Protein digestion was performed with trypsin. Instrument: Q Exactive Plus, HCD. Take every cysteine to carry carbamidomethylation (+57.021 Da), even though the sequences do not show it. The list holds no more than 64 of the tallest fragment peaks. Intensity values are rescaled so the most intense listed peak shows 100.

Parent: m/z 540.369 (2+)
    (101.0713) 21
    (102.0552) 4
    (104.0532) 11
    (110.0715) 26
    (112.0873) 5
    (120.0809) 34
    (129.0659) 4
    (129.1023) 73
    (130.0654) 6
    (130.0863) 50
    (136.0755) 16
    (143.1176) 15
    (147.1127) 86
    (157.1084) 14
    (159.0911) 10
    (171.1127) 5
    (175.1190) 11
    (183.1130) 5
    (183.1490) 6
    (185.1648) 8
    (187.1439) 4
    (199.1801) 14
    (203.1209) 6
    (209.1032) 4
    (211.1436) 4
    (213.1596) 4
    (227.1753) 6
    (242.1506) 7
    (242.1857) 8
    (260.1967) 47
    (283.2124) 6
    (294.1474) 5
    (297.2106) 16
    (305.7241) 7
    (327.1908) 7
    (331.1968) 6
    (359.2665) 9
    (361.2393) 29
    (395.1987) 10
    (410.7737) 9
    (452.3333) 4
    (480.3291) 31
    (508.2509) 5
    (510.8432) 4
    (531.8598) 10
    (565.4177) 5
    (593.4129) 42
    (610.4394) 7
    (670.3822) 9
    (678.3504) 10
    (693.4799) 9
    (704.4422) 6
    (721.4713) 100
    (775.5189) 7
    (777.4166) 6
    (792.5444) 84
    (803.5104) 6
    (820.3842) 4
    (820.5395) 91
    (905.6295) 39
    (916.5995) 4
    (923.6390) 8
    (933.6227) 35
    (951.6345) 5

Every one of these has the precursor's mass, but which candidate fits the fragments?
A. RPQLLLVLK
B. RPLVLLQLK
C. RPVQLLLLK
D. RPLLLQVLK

The answer is D, RPLLLQVLK.

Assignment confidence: 0.99
Annotated peaks: 721.4713 [b6]; 820.5395 [b7]; 147.1127 [y1]; 792.5444 [a7]; 129.1023 [y1-H2O]; 130.0863 [y1-NH3]; 260.1967 [y2]; 593.4129 [b5]; 905.6295 [a8]; 933.6227 [b8]; 480.3291 [b4]; 361.2393 [b6++]; 101.0713 [imm(Q)]; 297.2106 [b5++]; 199.1801 [int LL-CO]; 531.8598 [prec-NH3++]; 693.4799 [a6]; 359.2665 [y3]; 410.7737 [b7++]; 185.1648 [int VL-CO]; 242.1857 [y2-H2O]; 242.1506 [int LQ]; 803.5104 [b7-NH3]; 227.1753 [int LL]; 183.1490 [int PL-CO]; 704.4422 [b6-NH3]; 565.4177 [a5]; 112.0873 [imm(R-NH3)]; 211.1436 [int PL]; 213.1596 [int VL]; 916.5995 [b8-NH3]; 452.3333 [a4]